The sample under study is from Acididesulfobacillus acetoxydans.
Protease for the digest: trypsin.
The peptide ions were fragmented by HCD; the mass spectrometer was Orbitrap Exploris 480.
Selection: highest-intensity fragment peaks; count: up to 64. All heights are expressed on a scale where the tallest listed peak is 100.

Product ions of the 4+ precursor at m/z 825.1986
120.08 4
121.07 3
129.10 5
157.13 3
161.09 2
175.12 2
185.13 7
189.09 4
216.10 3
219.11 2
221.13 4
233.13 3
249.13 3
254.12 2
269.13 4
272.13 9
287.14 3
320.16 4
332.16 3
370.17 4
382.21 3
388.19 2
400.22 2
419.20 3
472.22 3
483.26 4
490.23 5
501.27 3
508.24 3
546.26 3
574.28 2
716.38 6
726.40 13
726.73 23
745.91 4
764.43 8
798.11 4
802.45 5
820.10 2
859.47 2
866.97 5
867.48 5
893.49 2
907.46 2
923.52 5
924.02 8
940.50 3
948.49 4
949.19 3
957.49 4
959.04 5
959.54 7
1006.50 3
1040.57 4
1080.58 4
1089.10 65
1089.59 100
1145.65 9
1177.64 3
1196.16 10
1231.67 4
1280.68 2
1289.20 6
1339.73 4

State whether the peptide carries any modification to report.
Modifications to report: none.

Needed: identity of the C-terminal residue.
R, that is, arginine.

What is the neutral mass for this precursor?
With 1.00728 as the proton mass, (m/z − 1.00728) × 4 = 3296.765 Da.

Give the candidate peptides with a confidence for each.
* TSTFALTNATLPYALELANKGYLKAVQENR	almost certain, 99%

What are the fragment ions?
* 1089.59 = b21++
* 1089.10 = y19++
* 726.73 = y19+++ M+1
* 726.40 = y19+++
* 1196.16 = y21++
* 272.13 = b3-H2O+
* 1145.65 = y20++
* 924.02 = y16++ M+1
* 959.54 = y17++ M+1
* 185.13 = int AL
* 716.38 = y6+
* 866.97 = y15++
* 923.52 = y16++
* 959.04 = y17++
* 490.23 = b5-H2O+
* 802.45 = y14++
* 1040.57 = y18++
* 1080.58 = b21-H2O++
* 745.91 = y13++
* 1231.67 = y22++
* 120.08 = F immonium
* 320.16 = int TFA
* 269.13 = int TNA-H2O
* 189.09 = b2+
* 221.13 = int TF-CO
* 249.13 = int TF
* 287.14 = int TNA
* 1177.64 = y10+
* 157.13 = int AL-CO
* 216.10 = int TN
* 508.24 = b5+
* 419.20 = b4-H2O+
* 332.16 = int PYA
* 546.26 = y4+
* 161.09 = a2+
* 175.12 = y1+
* 859.47 = y23+++
* 219.11 = int FA
* 400.22 = int ALTN
* 907.46 = b9+
* 388.19 = int TNAT

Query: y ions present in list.
y1, y4, y6, y10, y13, y14, y15, y16, y17, y18, y19, y20, y21, y22 and y23.